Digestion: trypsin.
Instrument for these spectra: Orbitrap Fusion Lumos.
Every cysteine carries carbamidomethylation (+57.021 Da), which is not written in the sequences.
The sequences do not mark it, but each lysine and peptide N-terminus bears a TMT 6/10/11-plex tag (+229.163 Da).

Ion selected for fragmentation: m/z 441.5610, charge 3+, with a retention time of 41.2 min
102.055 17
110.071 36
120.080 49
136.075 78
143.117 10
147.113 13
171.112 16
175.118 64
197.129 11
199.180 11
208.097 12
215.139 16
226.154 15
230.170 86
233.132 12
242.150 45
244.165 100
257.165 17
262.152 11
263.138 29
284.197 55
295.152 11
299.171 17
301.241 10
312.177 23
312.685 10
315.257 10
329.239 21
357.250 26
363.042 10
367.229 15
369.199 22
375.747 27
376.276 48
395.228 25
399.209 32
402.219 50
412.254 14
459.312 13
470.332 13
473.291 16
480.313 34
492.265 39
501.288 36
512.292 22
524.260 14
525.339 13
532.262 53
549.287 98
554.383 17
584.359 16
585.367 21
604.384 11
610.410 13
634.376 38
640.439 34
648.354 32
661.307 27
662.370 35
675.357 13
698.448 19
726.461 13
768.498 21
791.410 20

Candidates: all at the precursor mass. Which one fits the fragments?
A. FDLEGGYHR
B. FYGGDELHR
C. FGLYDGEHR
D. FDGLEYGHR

Select D (FDGLEYGHR). Count the b and y ions that match: 5 for A, 2 for B, 2 for C and 9 for D.

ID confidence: secure, 99%
Annotated peaks: E immonium (102.055), H immonium (110.071), F immonium (120.080), Y immonium (136.075), y1 (175.118), whole tag (230.170), y2-NH3 (295.152), y2 (312.177), y3 (369.199), b2 (492.265), y4 (532.262), b3 (549.287), a4 (634.376), y5 (661.307), b4 (662.370), b5 (791.410)